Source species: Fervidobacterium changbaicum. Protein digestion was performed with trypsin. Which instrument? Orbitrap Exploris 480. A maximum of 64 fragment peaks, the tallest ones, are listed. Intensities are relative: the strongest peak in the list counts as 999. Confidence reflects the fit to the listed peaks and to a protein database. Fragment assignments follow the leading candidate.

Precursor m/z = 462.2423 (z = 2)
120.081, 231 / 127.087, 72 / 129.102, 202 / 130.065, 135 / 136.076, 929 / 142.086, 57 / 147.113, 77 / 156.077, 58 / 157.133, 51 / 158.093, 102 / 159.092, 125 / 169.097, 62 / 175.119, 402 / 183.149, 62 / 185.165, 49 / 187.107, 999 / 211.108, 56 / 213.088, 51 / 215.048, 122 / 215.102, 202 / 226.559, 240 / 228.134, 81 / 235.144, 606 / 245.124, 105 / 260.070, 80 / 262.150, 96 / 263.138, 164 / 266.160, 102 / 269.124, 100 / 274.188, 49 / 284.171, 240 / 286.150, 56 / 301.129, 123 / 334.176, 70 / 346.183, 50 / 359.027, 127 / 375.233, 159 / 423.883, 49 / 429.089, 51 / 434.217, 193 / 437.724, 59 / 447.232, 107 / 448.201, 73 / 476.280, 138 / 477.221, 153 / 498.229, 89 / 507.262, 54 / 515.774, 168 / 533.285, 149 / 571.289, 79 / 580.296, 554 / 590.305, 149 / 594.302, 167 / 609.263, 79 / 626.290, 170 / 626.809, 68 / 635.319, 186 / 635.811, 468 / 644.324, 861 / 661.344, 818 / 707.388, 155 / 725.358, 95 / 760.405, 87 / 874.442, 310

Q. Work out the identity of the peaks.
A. Y immonium at 136.08, y_1-NH3 at 158.09, y_1 at 175.12, a_2 at 235.14, b_2 at 263.14, b_3 at 334.18, y_3 at 346.18, y_4 at 477.22, y_5 at 590.31, y_6-NH3 at 644.32, y_6 at 661.34, y_7 at 760.41

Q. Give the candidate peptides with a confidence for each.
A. {"YVALMNGR": "high"}